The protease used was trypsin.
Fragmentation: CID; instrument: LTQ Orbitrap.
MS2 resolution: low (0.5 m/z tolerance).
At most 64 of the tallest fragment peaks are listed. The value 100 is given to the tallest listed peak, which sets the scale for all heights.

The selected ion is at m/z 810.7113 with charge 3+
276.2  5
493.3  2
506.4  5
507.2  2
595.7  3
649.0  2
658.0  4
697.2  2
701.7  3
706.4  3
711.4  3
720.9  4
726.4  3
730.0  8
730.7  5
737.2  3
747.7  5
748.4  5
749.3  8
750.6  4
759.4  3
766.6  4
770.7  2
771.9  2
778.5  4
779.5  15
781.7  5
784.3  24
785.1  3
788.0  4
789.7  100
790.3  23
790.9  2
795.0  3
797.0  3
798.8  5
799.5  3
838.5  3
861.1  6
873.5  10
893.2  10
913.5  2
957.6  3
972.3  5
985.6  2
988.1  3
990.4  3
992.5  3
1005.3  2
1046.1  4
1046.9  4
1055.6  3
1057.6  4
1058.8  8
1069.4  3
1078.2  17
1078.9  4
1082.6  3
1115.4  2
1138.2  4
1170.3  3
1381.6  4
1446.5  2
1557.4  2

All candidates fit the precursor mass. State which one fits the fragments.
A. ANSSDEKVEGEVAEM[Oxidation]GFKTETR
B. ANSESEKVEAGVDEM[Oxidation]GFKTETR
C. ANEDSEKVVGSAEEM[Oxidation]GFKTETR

C. b and y ions matched in the spectrum: 9 for A, 8 for B and 18 for C.

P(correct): 99%
Fragment matches: 1078.2 b20^2, 779.5 y14^2, 893.2 y16^2, 873.5 b8, 730.0 y13^2, 1058.8 y19^2, 276.2 y2, 506.4 y4, 658.0 y11^2, 797.0 b15^2, 701.7 y12^2, 957.6 y17^2, 838.5 y7, 985.6 y8, 493.3 y8^2